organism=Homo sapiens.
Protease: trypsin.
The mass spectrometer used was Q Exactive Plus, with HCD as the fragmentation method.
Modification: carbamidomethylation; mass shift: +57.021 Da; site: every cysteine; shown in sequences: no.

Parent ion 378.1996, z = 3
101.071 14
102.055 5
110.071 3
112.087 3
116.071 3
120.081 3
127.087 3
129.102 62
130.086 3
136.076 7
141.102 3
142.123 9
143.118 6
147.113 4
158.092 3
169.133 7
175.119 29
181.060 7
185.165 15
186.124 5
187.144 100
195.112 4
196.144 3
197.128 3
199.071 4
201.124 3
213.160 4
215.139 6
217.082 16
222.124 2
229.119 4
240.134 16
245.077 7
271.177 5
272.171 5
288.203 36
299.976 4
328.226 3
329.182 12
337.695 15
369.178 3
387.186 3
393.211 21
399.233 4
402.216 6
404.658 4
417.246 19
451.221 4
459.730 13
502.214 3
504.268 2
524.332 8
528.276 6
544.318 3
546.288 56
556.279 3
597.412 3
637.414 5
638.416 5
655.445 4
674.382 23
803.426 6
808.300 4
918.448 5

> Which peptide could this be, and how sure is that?
1) TIDEKEELR, probability 0.99

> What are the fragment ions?
- y1, 175.119
- y2, 288.203
- y3, 417.246
- y4, 546.288
- y5, 674.382
- y5++, 337.695
- y6, 803.426
- y6++, 402.216
- y7, 918.448
- y7++, 459.730
- b2, 215.139
- y1-NH3, 158.092
- y2-NH3, 271.177
- y3-H2O, 399.233
- y4-H2O, 528.276
- y5-NH3++, 329.182
- y6-H2O++, 393.211
- y7-NH3++, 451.221
- b2-H2O, 197.128
- a2, 187.144
- internal-ID-CO, 201.124
- internal-DE-CO, 217.082
- internal-ID, 229.119
- internal-DE, 245.077
- internal-EKE-H2O, 369.178
- internal-EKE, 387.186
- internal-DEKE, 502.214
- imm E, 102.055
- imm R-NH3, 112.087

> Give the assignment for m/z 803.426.
The m/z 803.426 peak is y6, meaning the last 6 residues (EKEELR), charge 1+.

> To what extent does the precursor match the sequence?
Error in ppm: -0.2 (calculated m/z 378.1997).